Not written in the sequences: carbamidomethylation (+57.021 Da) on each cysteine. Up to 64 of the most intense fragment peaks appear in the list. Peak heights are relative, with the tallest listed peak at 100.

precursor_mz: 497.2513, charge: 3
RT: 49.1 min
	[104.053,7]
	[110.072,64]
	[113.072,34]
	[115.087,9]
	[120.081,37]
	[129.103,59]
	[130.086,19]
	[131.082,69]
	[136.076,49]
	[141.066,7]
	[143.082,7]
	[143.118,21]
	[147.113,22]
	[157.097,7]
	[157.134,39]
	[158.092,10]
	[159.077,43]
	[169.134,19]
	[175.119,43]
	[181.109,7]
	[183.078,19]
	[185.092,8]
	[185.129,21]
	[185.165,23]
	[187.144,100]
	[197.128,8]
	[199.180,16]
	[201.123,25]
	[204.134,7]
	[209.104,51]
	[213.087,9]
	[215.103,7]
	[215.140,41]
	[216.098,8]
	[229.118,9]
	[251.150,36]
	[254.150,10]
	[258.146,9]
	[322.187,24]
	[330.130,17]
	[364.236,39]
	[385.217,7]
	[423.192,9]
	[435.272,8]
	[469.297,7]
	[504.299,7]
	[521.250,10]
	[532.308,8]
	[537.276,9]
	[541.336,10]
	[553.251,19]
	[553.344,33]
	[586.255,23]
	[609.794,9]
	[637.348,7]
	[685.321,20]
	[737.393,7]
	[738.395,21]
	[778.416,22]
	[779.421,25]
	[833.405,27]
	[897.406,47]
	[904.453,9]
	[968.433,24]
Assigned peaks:
147.113  y1 +K
423.192  y3 +M(+15.99)E
586.255  y4 +Y
685.321  y5 +V
897.406  y7 +PD
968.433  y8 +A
553.251  y9++ +H
609.794  y10++ +L
159.077  b2 +GT
129.103  y1-H2O
130.086  y1-NH3
258.146  y2-H2O
833.405  y7-CH4SO
521.250  y9-CH4SO++
141.066  b2-H2O
254.150  b3-H2O
504.299  b5-H2O
131.082  a2
322.187  int. LHA
364.236  int. LLH
435.272  int. LLHA
104.053  M immonium
110.072  H immonium
136.076  Y immonium
Candidate sequences: {"GTLLHAPDVYM(+15.99)EK": 0.99}
Mods: oxidation on M11; Molecular formula: C66H104N16O21S; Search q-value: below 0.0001; Protein match: Fructose-1,6-bisphosphatase (Pden_1876, A1B377); Protein positions: 117-129; Observed mass: 1488.732 Da; Residues the ladder does not order: G1-T2, P7-D8, M11-E12

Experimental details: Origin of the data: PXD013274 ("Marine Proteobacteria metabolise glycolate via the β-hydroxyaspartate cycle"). Sample species: Paracoccus denitrificans PD1222. Conditions of this sample: strain: PD1222; material: cells; time: mid-exponential phase; extract: SDS lysate, tryptic peptides (SP3). Enzymatic digestion was performed using trypsin. Mass spectrometer: Q Exactive.